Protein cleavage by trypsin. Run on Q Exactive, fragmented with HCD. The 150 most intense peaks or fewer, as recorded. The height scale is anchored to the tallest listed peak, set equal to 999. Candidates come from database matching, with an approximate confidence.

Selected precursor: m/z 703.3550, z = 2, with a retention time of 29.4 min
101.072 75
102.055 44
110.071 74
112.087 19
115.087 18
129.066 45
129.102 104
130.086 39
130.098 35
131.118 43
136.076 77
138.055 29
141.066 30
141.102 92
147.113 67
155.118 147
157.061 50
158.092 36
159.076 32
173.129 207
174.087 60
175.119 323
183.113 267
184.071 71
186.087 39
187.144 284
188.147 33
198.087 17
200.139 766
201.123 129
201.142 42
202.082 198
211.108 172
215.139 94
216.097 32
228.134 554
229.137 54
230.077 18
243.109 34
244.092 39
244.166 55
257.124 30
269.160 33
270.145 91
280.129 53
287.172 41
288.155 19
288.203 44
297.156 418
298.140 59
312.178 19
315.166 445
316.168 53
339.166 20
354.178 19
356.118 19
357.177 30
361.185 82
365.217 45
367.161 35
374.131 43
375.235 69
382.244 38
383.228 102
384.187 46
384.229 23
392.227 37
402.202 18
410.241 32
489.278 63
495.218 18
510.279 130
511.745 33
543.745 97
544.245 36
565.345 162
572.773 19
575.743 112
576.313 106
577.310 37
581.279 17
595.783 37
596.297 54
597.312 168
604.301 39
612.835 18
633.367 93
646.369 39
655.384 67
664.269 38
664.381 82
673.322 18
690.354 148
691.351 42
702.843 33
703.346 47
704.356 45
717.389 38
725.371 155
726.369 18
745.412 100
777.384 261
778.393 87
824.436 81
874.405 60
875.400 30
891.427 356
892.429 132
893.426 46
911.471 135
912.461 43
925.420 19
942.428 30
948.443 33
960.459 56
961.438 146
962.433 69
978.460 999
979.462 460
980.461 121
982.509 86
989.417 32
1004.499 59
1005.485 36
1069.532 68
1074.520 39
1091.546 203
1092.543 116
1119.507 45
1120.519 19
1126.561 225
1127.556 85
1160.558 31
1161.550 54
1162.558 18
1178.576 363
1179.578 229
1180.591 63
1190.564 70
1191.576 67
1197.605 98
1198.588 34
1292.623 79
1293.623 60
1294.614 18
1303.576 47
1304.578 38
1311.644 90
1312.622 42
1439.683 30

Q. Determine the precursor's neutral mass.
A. 1404.695 Da, where the mass equals 2 times (m/z − 1.00728).

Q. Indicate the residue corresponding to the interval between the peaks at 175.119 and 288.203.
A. gap=113.084; residue=leucine or isoleucine (L/I); residue mass=113.084

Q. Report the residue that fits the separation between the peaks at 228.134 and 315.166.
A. Spacing 87.032 -> serine (S), residue mass 87.032.

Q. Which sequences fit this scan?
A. {"INSLSNSNSNSIR": "99%"}

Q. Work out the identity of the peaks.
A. 112.09 = immonium R-NH3; 158.09 = y1-NH3; 173.13 = int(SL-CO); 174.09 = int(NS-CO); 175.12 = y1; 183.11 = int(SL-H2O); 184.07 = int(NS-H2O); 200.14 = a2; 201.12 = int(SL); 201.14 = a2 isotope; 202.08 = int(NS); 211.11 = b2-NH3; 228.13 = b2; 229.14 = b2 isotope; 270.15 = int(SLS-H2O); 287.17 = a3; 288.16 = int(SLS); 288.20 = y2; 297.16 = b3-H2O; 298.14 = b3-NH3; 315.17 = b3; 316.17 = b3 isotope; 375.24 = y3; 410.24 = b4-H2O; 489.28 = y4; 576.31 = y5; 581.28 = y11-NH3^2+; 673.32 = y6-NH3; 690.35 = y6; 777.38 = y7; 778.39 = y7 isotope; 874.41 = y8-NH3; 875.40 = y8-NH3 isotope; 891.43 = y8; 892.43 = y8 isotope; 893.43 = y8 2nd isotope; 961.44 = y9-NH3; 962.43 = y9-NH3 isotope; 978.46 = y9; 979.46 = y9 isotope; 980.46 = y9 2nd isotope; 1074.52 = y10-NH3; 1091.55 = y10; 1092.54 = y10 isotope; 1160.56 = y11-H2O; 1161.55 = y11-NH3; 1162.56 = y11-NH3 isotope; 1178.58 = y11; 1179.58 = y11 isotope; 1180.59 = y11 2nd isotope; 1292.62 = y12; 1293.62 = y12 isotope